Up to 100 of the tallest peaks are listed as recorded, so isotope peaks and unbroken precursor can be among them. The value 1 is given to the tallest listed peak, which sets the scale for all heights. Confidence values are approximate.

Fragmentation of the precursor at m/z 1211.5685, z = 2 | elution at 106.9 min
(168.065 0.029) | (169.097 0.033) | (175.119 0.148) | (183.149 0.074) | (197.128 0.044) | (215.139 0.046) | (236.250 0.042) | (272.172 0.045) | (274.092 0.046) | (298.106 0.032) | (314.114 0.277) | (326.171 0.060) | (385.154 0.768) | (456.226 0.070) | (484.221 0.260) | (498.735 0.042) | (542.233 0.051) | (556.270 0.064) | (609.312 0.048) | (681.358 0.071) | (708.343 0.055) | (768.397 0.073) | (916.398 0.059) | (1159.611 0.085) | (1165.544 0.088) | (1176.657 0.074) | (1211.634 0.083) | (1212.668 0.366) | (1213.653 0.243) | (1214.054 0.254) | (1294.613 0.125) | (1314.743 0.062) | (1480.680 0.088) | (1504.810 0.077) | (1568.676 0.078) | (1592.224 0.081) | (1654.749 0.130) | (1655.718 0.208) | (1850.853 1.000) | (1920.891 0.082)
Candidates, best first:
1. C[Carbamidomethyl]GIAVAPVSSWEYYASIYTER, 0.90
Mods: carbamidomethylation on C1
Molecular formula: C110H160N26O34S
Calculated monoisotopic mass: 2421.1311 Da
Error: -3.6 ppm
Intensity explained: 31%
Cleavages seen: 8 of 20
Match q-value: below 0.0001
Measured neutral mass: 2421.122 Da
Residues whose order the peaks leave open: C1-A6, P7-V8, Y13-A15, I17-E20
Labelled peaks:
175.12	y1
681.36	y5
768.40	b8
1165.54	y9
1294.61	y10
1480.68	y11
1654.75	b15
1850.85	y15

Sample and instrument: The sample material stems from Ovis aries. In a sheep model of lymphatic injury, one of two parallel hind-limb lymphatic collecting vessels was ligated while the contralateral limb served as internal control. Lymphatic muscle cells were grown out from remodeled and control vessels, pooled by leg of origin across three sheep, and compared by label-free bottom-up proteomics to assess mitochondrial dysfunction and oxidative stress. Primary lymphatic muscle cells (passages 5-7) lysed in 8 M urea/2% SDS/ammonium bicarbonate, sonicated, reduced, alkylated, trypsin digested; label-free LC-MS/MS on Q Exactive Plus (spectral counting and MS1 area). Recorded for this sample: material: primary lymphatic muscle cells (cultured); medium: DMEM high glucose with 10% fetal bovine serum; pooling: cells pooled from three sheep by leg of origin. The digest was prepared with trypsin.